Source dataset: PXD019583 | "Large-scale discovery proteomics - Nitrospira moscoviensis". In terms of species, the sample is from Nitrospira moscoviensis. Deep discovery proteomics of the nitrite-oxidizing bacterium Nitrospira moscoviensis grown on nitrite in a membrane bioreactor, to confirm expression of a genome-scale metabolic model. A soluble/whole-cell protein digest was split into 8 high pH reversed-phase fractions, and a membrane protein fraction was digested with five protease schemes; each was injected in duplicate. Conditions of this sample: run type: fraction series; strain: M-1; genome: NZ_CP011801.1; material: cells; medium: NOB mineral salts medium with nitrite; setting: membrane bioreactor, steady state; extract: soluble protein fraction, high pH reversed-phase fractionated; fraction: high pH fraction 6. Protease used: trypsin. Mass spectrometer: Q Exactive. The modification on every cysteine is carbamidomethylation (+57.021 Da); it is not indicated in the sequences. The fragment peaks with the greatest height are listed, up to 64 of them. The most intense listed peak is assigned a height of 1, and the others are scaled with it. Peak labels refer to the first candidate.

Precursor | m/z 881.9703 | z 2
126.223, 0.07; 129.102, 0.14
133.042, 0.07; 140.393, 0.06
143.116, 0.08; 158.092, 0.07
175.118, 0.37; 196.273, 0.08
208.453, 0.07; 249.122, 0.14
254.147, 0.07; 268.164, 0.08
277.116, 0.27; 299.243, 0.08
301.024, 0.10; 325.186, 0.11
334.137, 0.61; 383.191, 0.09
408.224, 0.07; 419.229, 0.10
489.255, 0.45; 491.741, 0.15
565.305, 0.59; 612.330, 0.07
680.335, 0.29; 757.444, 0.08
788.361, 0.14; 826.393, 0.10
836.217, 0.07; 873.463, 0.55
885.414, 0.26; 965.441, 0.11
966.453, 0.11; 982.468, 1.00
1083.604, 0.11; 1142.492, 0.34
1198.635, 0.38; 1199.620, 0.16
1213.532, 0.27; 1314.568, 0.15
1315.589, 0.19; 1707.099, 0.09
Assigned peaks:
175.118 y(1)
565.305 y(5)
680.335 y(6)
1083.604 b(11)
1198.635 b(12)
158.092 y(1)-17
873.463 precursor-17^2+
First choice: RLGSSGVVVIDDSGVFR
Conf.: tentative, 60%
Neutral mass: 1761.926 Da
Probably co-isolated: FEGLTACPPPSDWQR (2+), giving b(2) 277.116, b(3) 334.137, y(3) 489.255, y(6) 788.361, y(7) 885.414, y(8) 982.468, y(9) 1142.492, y(10) 1213.532